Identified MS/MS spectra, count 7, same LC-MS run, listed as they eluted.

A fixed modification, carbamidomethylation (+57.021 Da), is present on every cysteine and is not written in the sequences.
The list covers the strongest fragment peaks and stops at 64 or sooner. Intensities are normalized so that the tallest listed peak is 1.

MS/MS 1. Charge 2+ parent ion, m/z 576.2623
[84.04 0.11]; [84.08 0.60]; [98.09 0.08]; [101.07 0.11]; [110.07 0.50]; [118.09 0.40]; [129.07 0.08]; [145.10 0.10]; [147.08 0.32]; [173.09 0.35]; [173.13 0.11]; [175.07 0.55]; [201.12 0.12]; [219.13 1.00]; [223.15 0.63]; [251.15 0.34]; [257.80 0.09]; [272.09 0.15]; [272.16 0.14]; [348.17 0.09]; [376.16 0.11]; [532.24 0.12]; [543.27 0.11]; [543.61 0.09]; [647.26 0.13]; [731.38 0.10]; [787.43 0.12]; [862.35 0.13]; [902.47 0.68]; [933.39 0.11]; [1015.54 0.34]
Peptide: SSDK[GG]DSQATV, probability 99%
Species: Mus musculus
Labelled peaks: {"y2": 219.13, "b2": 175.07, "y1": 118.09, "a2": 147.08, "b3-H2O": 272.09, "y3-H2O": 272.16, "b5": 647.26, "b7": 862.35, "y2-H2O": 201.12, "b4": 532.24, "b8": 933.39, "immonium Q-NH3": 84.04, "immonium Q": 101.07}

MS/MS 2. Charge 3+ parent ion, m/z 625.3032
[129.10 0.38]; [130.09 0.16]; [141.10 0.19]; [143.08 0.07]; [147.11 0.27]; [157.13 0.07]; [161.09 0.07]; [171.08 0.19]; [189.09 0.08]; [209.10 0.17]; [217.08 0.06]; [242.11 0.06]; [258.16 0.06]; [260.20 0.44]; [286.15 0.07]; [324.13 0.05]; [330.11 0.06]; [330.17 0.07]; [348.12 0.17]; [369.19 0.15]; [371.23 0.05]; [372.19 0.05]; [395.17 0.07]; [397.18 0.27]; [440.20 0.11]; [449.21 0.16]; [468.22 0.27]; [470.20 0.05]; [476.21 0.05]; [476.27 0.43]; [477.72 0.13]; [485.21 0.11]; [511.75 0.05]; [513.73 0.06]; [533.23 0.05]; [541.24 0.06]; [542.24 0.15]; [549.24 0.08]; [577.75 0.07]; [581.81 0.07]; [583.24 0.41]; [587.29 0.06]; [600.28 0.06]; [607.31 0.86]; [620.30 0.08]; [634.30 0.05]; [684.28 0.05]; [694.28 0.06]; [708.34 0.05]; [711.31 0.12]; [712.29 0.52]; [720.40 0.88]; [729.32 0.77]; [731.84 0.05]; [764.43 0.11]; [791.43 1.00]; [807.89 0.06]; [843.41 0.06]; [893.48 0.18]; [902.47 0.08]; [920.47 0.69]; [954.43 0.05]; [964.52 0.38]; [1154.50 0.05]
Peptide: STAHADEK[GG]EALMSELK, probability 99%
Species: Mus musculus
Labelled peaks: {"y7": 791.43, "y6": 720.40, "y5": 607.31, "y8": 920.47, "b7": 712.29, "y2": 260.20, "y4": 476.27, "b6": 583.24, "y1-H2O": 129.10, "b5": 468.22, "y1": 147.11, "b4": 397.18, "b2-H2O": 171.08, "int. AH": 209.10, "int. MSE": 348.12, "y1-NH3": 130.09, "a4": 369.19, "b9^2": 542.24, "b8^2": 477.72, "b2": 189.09, "y8-H2O": 902.47, "a2": 161.09, "int. AHAD": 395.17, "y9^2": 581.81, "b10^2": 577.75, "int. SEL": 330.17, "y14^2": 843.41, "int. SE": 217.08, "b3-H2O": 242.11, "y13^2": 807.89, "int. MSE-H2O": 330.11, "b7-H2O": 694.28, "b10": 1154.50, "b9-H2O^2": 533.23, "b8": 954.43, "int. HAD": 324.13, "b11^2": 634.30, "y3-H2O": 371.23, "int. EK[GG]": 372.19}

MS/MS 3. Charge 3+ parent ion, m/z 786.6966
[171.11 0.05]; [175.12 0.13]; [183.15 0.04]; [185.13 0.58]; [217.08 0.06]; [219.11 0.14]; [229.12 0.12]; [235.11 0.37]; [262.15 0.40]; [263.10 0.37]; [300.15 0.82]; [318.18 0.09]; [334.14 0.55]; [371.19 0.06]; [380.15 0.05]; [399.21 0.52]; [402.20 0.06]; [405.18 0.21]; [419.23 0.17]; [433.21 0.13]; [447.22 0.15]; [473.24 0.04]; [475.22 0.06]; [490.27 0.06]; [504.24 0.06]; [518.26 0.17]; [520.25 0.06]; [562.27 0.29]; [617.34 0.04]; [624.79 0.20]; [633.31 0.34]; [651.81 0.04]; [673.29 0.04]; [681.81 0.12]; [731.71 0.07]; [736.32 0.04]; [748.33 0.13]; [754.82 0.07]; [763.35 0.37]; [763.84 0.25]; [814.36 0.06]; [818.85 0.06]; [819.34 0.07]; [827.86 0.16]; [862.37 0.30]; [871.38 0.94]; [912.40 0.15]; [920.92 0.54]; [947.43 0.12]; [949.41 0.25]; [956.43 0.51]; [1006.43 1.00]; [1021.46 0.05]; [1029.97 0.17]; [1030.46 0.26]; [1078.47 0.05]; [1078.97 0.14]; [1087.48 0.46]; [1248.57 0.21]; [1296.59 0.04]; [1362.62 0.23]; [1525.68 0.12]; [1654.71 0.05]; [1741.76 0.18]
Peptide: ALDFAVSEYNK[GG]GSNDAYHSR, probability 99%
Species: Mus musculus
Labelled peaks: {"y9": 1006.43, "y14^2": 871.38, "b3": 300.15, "b2": 185.13, "int. DFA": 334.14, "y15^2": 920.92, "y3": 399.21, "y16^2": 956.43, "y18^2": 1087.48, "y2": 262.15, "y12^2": 763.35, "int. AY": 235.11, "int. DF": 263.10, "y5": 633.31, "y7": 862.37, "y4": 562.27, "y17^2 isotope": 1030.46, "y8": 949.41, "y11": 1362.62, "y10": 1248.57, "y10^2": 624.79, "y14": 1741.76, "y17^2": 1029.97, "b5": 518.26, "a4": 419.23, "y13^2": 827.86, "y15-NH3^2": 912.40, "b4": 447.22, "y18-NH3^2": 1078.97, "int. FA": 219.11, "y6": 748.33, "int. DFAV": 433.21, "y1": 175.12, "y11^2": 681.81, "y12": 1525.68, "y16-H2O^2": 947.43, "int. LD": 229.12, "int. FAV": 318.18, "y12-NH3^2": 754.82, "y13-NH3^2": 819.34, "int. YNK[GG]": 520.25, "int. SE": 217.08, "y13-H2O^2": 818.85, "a5": 490.27, "y8^2": 475.22, "y18-H2O^2": 1078.47, "int. AV": 171.11, "y13": 1654.71, "y17-NH3^2": 1021.46, "int. SEY": 380.15, "b6": 617.34, "y11-NH3^2": 673.29}

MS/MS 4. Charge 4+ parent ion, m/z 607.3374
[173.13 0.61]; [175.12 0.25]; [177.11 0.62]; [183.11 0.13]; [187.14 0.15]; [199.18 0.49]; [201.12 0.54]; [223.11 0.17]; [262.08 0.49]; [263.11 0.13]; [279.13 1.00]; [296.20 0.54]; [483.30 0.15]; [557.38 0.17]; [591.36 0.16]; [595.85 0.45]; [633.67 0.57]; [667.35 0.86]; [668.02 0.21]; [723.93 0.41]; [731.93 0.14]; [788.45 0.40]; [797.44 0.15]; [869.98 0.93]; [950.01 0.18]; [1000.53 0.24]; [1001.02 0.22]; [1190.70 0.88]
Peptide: LSLITCYEGAKPGLQTHGVIIR, probability 90%
Species: Mus musculus
Labelled peaks: {"y16^2": 869.98, "y11": 1190.70, "b12^2": 667.35, "a2": 173.13, "y17^3": 633.67, "b2": 201.12, "b3-H2O": 296.20, "int. TC": 262.08, "y11^2": 595.85, "y14^2": 723.93, "y15^2": 788.45, "y1": 175.12, "y18^2": 1000.53, "y17^2": 950.01, "y5": 557.38, "b2-H2O": 183.11}

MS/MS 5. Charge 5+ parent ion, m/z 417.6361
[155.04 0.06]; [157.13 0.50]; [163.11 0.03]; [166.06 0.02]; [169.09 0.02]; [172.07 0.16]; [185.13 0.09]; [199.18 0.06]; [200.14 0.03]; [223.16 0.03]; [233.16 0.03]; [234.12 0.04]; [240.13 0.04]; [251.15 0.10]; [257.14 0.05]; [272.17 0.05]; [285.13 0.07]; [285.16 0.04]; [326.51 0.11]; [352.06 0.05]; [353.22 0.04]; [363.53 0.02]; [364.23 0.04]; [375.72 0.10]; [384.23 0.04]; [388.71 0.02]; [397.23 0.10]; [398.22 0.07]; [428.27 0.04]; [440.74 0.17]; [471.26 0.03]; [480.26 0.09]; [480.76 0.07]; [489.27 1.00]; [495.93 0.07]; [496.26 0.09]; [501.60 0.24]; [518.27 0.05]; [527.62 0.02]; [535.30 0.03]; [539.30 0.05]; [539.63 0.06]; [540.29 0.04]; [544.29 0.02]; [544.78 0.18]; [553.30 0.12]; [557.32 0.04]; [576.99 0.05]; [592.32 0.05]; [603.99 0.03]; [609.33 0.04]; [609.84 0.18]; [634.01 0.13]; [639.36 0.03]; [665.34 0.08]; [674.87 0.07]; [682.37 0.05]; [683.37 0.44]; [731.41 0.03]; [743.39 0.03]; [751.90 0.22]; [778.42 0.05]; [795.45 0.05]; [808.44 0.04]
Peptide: ALGNLLHFLQPSHVERPR, probability 99%
Species: Mus musculus
Labelled peaks: {"y8^2": 489.27, "a2": 157.13, "y11^2": 683.37, "y12^3": 501.60, "y12^2": 751.90, "y9-NH3^2": 544.78, "y10^2": 609.84, "y7^2": 440.74, "int. GN": 172.07, "y16^3": 634.01, "y9^2": 553.30, "y8^3": 326.51, "y6^2": 397.23, "int. LH": 251.15, "y8-H2O^2": 480.26, "b2": 185.13, "y8-NH3^2": 480.76, "y11-NH3^2": 674.87, "int. LHF": 398.22, "y13^3 isotope": 539.63, "y14^3": 576.99, "y13^3": 539.30, "y2": 272.17, "int. LGN": 285.16, "y3": 428.27, "int. LLH": 364.23, "y4-NH3": 540.29, "y13^2": 808.44, "y4": 557.32, "y12-NH3^2": 743.39, "y5-NH3": 639.36, "int. LH-CO": 223.16, "y9-H2O^2": 544.29, "y6-NH3^2": 388.71}

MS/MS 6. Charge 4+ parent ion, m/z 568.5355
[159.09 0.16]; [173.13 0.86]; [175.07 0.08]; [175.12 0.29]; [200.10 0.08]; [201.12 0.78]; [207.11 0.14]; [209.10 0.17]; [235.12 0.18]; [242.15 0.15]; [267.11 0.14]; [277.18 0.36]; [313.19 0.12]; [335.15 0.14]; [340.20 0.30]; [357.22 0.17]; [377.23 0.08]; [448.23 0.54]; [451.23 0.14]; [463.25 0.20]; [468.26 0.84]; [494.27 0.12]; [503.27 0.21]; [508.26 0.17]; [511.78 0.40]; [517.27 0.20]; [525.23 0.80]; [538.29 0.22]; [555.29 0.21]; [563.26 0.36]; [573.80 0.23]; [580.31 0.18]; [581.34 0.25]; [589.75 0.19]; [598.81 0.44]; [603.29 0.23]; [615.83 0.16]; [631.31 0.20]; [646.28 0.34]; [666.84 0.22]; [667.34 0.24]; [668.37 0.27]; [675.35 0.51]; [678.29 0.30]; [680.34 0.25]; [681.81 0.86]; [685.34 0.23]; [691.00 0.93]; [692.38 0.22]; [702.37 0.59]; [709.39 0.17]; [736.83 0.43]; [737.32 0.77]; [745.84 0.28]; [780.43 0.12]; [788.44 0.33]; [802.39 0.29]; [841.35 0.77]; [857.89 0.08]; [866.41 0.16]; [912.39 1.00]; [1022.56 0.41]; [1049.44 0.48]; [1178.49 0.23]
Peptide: LSPK[GG]QIQALEHAYDDLCR, probability 99%
Species: Mus musculus
Labelled peaks: {"y7": 912.39, "y16^3": 691.00, "a2": 173.13, "y11^2": 681.81, "int. PK[GG]Q": 468.26, "y8^2": 525.23, "b2": 201.12, "y12-NH3^2": 737.32, "y6": 841.35, "y3": 448.23, "y8": 1049.44, "y12-H2O^2": 736.83, "y4": 563.26, "y10^2": 646.28, "y5": 678.29, "int. PK[GG]": 340.20, "y1": 175.12, "y13^2": 802.39, "y12^2": 745.84, "b5": 668.37, "int. PK[GG]QI": 581.34, "y9": 1178.49, "int. SPK[GG]Q": 555.29, "y9^2": 589.75, "int. HA": 209.10, "y14^2": 866.41, "int. QI": 242.15, "int. EH": 267.11, "y2": 335.15, "int. ALEH": 451.23, "int. IQA": 313.19, "int. PK[GG]QIQA": 780.43, "int. QA": 200.10, "y14-NH3^2": 857.89}

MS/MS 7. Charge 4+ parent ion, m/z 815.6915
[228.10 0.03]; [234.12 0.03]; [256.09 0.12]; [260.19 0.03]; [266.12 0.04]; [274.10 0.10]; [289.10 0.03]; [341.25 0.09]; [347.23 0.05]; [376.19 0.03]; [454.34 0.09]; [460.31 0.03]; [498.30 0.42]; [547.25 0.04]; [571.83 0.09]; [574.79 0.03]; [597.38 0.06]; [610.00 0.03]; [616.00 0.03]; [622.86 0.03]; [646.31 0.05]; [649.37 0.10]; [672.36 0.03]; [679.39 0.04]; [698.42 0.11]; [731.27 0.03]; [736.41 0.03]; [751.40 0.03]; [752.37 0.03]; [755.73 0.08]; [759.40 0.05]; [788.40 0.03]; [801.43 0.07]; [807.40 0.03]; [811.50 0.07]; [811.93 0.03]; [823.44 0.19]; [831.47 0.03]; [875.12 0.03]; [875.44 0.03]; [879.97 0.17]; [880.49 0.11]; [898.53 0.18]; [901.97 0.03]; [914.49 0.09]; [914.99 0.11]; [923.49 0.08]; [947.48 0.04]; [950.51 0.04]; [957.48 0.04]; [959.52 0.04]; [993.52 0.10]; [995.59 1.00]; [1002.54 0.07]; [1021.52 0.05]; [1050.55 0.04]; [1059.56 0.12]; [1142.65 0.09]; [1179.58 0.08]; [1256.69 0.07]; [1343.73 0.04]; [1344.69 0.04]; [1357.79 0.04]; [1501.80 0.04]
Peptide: KLVLSANKFENLCQISASNFPSLTHLSIK, probability 99%
Species: Mus musculus
Labelled peaks: {"y9": 995.59, "y9^2": 498.30, "b14^2": 823.44, "y8": 898.53, "b15^2": 879.97, "b19^2": 1059.56, "b16-NH3^2": 914.99, "y6": 698.42, "b18-H2O^2": 993.52, "int. PSLTHL": 649.37, "y10": 1142.65, "y10^2": 571.83, "b16-H2O^2": 914.49, "b4": 454.34, "b3": 341.25, "b20^3": 755.73, "b16^2": 923.49, "b18^2": 1002.54, "y11": 1256.69, "y7": 811.50, "y5": 597.38, "b13^2": 759.40, "y3": 347.23, "b19-H2O^2": 1050.55, "y14": 1501.80, "b17-NH3^2": 950.51, "b12^2": 679.39, "y12": 1343.73, "b12": 1357.79, "int. CQ": 289.10, "y2": 260.19, "y4": 460.31, "y14^2": 751.40, "b16^3": 616.00, "b11^2": 622.86, "y12^2": 672.36}

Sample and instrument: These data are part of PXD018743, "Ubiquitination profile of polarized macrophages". The sample is from Mus musculus. Sample conditions: material: macrophages; treatment: interleukin-4; extract: K-ε-GG ubiquitin remnant peptide enrichment. Digest: trypsin. The instrument in this experiment was Q Exactive; ions were fragmented by HCD.